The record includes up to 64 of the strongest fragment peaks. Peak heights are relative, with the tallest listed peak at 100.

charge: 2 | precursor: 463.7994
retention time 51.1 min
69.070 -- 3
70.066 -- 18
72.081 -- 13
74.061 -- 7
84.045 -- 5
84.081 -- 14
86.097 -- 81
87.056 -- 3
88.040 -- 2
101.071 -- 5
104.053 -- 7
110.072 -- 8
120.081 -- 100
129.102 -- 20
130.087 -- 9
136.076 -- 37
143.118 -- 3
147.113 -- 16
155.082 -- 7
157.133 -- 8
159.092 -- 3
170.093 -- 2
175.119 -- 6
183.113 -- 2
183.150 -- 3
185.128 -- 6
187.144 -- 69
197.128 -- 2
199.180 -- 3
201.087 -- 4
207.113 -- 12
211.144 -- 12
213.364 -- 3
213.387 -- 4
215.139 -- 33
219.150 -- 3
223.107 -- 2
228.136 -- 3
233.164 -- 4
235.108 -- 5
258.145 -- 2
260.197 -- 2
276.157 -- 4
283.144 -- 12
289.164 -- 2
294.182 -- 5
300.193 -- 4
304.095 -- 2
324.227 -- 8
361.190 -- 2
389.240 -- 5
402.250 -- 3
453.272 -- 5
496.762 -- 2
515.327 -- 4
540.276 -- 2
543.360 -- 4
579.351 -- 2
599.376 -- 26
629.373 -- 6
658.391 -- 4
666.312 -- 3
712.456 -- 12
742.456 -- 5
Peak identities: [(147.113, "y1 +K"), (276.157, "y2 +E"), (389.240, "y3 +I"), (599.376, "y5 +PL"), (300.193, "y5++"), (712.456, "y6 +I"), (215.139, "b2 +TI"), (129.102, "y1-H2O"), (130.087, "y1-NH3"), (258.145, "y2-H2O"), (197.128, "b2-H2O"), (74.061, "a1"), (187.144, "a2"), (183.150, "internal IP-CO"), (211.144, "internal IP"), (324.227, "internal IIP"), (453.272, "internal PLIE"), (70.066, "imm(P)"), (84.045, "imm(E-H2O)"), (84.081, "imm(K-NH3)"), (86.097, "imm(L/I)")]
Candidate: TIIPLIEK (fairly high, 95%)
Calculated monoisotopic mass: 925.5848 Da | Precursor error: -0.6 ppm | Explained intensity: 53% | Residues the ladder does not order: T1-I2, P4-L5

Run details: The sample originates from Maribacter sp. MAR_2009_72. Experimental condition: strain: MAR_2009_72 (DSM 29384); material: cells; medium: HaHa_100V with 0.3 g/L casamino acids; treatment: galactose; dose: 2 g/L; time: harvest at OD600 0.25. The protease here was trypsin. The mass spectrometer used was Q Exactive HF, with HCD as the fragmentation method.